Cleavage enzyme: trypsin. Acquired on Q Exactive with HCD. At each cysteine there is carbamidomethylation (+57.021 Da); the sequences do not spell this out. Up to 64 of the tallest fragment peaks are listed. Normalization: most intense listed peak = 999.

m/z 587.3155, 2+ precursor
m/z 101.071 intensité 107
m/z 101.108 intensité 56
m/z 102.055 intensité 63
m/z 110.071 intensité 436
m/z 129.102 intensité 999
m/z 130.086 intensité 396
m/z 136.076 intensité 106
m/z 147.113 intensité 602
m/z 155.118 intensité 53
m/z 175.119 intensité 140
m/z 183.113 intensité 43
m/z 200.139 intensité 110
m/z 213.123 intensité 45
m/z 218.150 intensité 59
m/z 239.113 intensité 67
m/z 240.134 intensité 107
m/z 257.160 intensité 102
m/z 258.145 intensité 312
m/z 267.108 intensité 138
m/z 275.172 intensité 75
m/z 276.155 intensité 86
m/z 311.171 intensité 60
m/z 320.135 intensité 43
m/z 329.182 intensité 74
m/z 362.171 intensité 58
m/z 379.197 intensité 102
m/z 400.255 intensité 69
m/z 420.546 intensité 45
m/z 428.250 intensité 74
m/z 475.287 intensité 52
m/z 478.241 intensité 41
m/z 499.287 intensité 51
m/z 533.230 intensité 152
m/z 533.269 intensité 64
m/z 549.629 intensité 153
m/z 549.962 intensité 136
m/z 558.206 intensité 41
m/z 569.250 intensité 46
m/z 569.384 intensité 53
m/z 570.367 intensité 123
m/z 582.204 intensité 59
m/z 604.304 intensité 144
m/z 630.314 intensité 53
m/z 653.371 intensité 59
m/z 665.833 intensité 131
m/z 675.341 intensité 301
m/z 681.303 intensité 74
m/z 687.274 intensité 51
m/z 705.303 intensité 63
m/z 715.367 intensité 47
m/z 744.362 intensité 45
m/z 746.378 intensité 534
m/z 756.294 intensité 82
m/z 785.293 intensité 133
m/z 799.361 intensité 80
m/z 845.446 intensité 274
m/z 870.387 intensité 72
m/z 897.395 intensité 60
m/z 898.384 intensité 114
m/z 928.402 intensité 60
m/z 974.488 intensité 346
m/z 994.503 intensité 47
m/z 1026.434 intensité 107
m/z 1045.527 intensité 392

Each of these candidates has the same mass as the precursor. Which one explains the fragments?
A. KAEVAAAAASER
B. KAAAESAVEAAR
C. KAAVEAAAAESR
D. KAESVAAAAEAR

A

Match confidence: 0.99
Peaks accounted for: 101.108 a1, 102.055 immonium E, 175.119 y1, 183.113 b2-17, 200.139 b2, 311.171 b3-18, 329.182 b3, 400.255 a4, 428.250 b4, 499.287 b5, 533.269 y5, 604.304 y6, 675.341 y7, 746.378 y8, 845.446 y9, 974.488 y10, 1045.527 y11